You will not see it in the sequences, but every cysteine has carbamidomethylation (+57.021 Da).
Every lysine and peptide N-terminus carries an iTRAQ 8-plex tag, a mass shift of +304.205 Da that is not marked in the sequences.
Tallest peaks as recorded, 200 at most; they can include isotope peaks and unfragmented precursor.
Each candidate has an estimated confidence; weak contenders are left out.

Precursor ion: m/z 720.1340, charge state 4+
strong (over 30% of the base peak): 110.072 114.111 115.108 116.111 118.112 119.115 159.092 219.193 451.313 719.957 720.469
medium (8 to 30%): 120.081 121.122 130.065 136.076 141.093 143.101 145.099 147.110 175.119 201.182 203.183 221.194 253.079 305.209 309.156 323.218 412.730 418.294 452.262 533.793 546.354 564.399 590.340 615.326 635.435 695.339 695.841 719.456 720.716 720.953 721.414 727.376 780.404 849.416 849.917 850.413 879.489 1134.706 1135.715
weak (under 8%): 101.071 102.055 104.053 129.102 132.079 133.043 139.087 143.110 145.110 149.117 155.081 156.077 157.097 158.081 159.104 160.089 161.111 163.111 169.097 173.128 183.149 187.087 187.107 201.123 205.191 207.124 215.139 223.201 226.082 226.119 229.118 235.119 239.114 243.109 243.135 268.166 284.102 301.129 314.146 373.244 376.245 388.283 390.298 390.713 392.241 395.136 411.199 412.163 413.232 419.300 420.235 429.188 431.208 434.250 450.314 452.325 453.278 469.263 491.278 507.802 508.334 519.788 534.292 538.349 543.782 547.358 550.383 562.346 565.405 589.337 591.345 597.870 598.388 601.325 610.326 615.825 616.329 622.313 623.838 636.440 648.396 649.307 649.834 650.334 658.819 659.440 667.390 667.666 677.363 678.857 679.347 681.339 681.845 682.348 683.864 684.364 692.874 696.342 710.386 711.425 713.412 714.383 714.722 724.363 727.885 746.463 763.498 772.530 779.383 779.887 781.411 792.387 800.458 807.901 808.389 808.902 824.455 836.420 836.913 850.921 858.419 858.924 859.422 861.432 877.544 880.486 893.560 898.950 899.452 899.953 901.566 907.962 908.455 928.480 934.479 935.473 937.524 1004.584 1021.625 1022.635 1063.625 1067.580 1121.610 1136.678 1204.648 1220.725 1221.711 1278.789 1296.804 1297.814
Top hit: EGVPHLEYCPAGTVWNQAIK (99%)
Mods: only the fixed ones
Elemental formula: C116[13C]14H201N33[15N]2O36S
Calculated monoisotopic mass: 2876.5105 Da
Matched intensity: 44%
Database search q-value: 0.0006
Peak labels: 451.313 y1+, 564.399 y2+, 635.435 y3+, 763.498 y4+, 877.544 y5+, 1063.625 y6+, 434.250 b1+, 491.278 b2+, 590.340 b3+, 824.455 b5+, 412.730 b5++, 937.524 b6+, 469.263 b6++, 533.793 b7++, 615.326 b8++, 695.339 b9++, 779.383 b11++, 807.901 b12++, 858.419 b13++, 907.962 b14++, 746.463 y4-NH3+, 849.416 b13-H2O++, 898.950 b14-H2O++, 562.346 a3+, 226.119 internal PAG, 314.146 internal NQA, 429.188 internal WNQ, 101.071 immonium Q, 102.055 immonium E, 110.072 immonium H, 133.043 immonium C(cam), 136.076 immonium Y, 159.092 immonium W, 305.209 tag ion, 114.111 tag reporter, 115.108 tag reporter, 116.111 tag reporter, 118.112 tag reporter, 119.115 tag reporter, 121.122 tag reporter, 413.232 b5++ isotope, 534.292 b7++ isotope, 565.405 y2+ isotope, 591.345 b3+ isotope, 615.825 b8++ isotope, 616.329 b8++ 2nd isotope, 636.440 y3+ isotope, 695.841 b9++ isotope, 696.342 b9++ 2nd isotope, 779.887 b11++ isotope, 849.917 b13-H2O++ isotope, 850.413 b13-H2O++ 2nd isotope, 850.921 b13-H2O++ 3rd isotope, 858.924 b13++ isotope, 859.422 b13++ 2nd isotope, 899.452 b14-H2O++ isotope, 899.953 b14-H2O++ 2nd isotope, 908.455 b14++ isotope

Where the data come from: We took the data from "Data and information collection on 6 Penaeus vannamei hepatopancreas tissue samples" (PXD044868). Biological source: Penaeus vannamei. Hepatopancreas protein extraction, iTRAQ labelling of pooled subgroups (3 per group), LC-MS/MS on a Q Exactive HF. The sample: material: hepatopancreas; treatment: white spot syndrome virus infection; time: 12 h post infection. Digestion was done with trypsin. Source instrument: Q Exactive HF.